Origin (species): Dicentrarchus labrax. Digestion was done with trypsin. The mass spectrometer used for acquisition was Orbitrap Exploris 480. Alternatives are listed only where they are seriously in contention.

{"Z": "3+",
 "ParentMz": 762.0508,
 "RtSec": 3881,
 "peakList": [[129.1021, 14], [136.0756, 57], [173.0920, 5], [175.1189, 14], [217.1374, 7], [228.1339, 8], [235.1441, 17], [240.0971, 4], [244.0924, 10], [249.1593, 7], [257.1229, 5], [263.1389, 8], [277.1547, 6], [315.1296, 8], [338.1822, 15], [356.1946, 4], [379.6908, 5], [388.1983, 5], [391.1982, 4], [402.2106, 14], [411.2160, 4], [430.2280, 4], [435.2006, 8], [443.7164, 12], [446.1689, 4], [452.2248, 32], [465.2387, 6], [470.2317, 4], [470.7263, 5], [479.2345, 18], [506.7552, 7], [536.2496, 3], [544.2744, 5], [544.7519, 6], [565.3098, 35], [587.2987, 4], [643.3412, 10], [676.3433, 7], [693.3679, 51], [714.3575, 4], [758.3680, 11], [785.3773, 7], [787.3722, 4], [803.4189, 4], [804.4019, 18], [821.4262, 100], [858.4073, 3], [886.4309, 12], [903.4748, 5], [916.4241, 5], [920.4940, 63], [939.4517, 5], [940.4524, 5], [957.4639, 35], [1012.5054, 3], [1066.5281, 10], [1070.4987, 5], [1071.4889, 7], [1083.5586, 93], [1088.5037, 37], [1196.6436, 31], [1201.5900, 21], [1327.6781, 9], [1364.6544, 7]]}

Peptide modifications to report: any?
Nope.

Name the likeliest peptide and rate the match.
ATKENVDQAMIYVQQINYR (prob. 99%)

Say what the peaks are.
821.4262 = y6, 1083.5586 = y8, 920.4940 = y7, 136.0756 = imm. Y, 693.3679 = y5, 1088.5037 = b10, 957.4639 = b9, 565.3098 = y4, 452.2248 = y3, 1196.6436 = y9, 1201.5900 = b11, 804.4019 = y6-NH3, 479.2345 = b9 2+, 235.1441 = YV-CO internal, 338.1822 = y2, 175.1189 = y1, 443.7164 = b8 2+, 886.4309 = b8, 758.3680 = b7, 643.3412 = b6, 1066.5281 = y8-NH3, 244.0924 = EN internal, 1327.6781 = y10, 435.2006 = y3-NH3, 228.1339 = VQ internal, 263.1389 = YV internal, 315.1296 = DQA internal, 1364.6544 = b12, 249.1593 = IY-CO internal, 676.3433 = y5-NH3, 277.1547 = IY internal, 544.7519 = b10 2+, 470.7263 = b9-NH3 2+, 1070.4987 = b10-H2O, 940.4524 = b9-H2O isotope, 939.4517 = b9-H2O, 544.2744 = b5, 257.1229 = QQ internal, 903.4748 = y7-NH3, 173.0920 = b2, 379.6908 = b7 2+, 391.1982 = YVQ internal, 446.1689 = DQAM internal, 430.2280 = b4, 356.1946 = VQQ internal, 411.2160 = y6 2+, 470.2317 = b9-H2O 2+

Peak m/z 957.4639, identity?
m/z 957.4639 is due to b9, that is, the first 9 residues (ATKENVDQA), charge 1+.

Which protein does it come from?
Inter-alpha-trypsin inhibitor heavy chain H3 (A0A8P4KAF5), residues 353 to 371 (shared; other genes: 5).